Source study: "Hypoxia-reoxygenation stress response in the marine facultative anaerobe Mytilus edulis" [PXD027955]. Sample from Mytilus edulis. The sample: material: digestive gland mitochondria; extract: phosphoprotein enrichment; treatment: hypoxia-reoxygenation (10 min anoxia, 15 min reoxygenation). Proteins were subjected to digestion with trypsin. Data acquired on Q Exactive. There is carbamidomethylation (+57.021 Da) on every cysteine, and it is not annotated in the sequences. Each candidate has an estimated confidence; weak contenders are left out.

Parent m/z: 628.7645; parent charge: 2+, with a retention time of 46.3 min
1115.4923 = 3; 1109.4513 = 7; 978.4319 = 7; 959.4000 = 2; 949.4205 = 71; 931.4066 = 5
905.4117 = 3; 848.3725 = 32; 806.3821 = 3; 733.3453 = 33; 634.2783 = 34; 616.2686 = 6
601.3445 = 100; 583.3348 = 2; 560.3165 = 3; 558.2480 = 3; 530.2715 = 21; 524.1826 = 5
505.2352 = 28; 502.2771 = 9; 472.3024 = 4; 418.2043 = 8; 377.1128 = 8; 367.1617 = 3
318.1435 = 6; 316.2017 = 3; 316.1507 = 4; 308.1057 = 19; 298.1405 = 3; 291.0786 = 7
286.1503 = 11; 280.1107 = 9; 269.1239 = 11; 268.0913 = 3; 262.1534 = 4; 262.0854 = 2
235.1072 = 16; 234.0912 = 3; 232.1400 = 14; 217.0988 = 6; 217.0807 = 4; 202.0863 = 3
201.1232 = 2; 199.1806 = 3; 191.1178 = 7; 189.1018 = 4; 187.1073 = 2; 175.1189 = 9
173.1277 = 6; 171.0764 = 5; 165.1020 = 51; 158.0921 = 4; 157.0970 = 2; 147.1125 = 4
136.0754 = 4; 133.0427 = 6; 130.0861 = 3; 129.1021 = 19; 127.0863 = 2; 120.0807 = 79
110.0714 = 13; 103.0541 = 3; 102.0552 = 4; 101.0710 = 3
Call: FCTDVESGEGR
Assignment confidence: 99%
Could also be: none in contention
Modified residues: only the fixed ones; Formula: C50H77N15O21S; Precursor mass error: +0.4 ppm; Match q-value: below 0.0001; Measured neutral mass: 1255.514 Da
Assigned peaks:
1115.4923 = 3 ?; 1109.4513 = 7 y10; 978.4319 = 7 ?; 959.4000 = 2 ?; 949.4205 = 71 y9; 931.4066 = 5 y9-18
905.4117 = 3 ?; 848.3725 = 32 y8; 806.3821 = 3 ?; 733.3453 = 33 y7; 634.2783 = 34 y6; 616.2686 = 6 y6-18
601.3445 = 100 ?; 583.3348 = 2 ?; 560.3165 = 3 ?; 558.2480 = 3 ?; 530.2715 = 21 ?; 524.1826 = 5 b4
505.2352 = 28 y5; 502.2771 = 9 ?; 472.3024 = 4 ?; 418.2043 = 8 y4; 377.1128 = 8 int CTD; 367.1617 = 3 ?
318.1435 = 6 ?; 316.2017 = 3 ?; 316.1507 = 4 int TDV; 308.1057 = 19 b2; 298.1405 = 3 int TDV-18; 291.0786 = 7 ?
286.1503 = 11 ?; 280.1107 = 9 a2; 269.1239 = 11 ?; 268.0913 = 3 ?; 262.1534 = 4 ?; 262.0854 = 2 int CT
235.1072 = 16 ?; 234.0912 = 3 int CT-28; 232.1400 = 14 y2; 217.0988 = 6 ?; 217.0807 = 4 int TD; 202.0863 = 3 ?
201.1232 = 2 ?; 199.1806 = 3 ?; 191.1178 = 7 ?; 189.1018 = 4 ?; 187.1073 = 2 ?; 175.1189 = 9 y1
173.1277 = 6 ?; 171.0764 = 5 ?; 165.1020 = 51 ?; 158.0921 = 4 y1-17; 157.0970 = 2 ?; 147.1125 = 4 ?
136.0754 = 4 ?; 133.0427 = 6 imm. C(cam); 130.0861 = 3 ?; 129.1021 = 19 ?; 127.0863 = 2 ?; 120.0807 = 79 imm. F
110.0714 = 13 ?; 103.0541 = 3 ?; 102.0552 = 4 imm. E; 101.0710 = 3 ?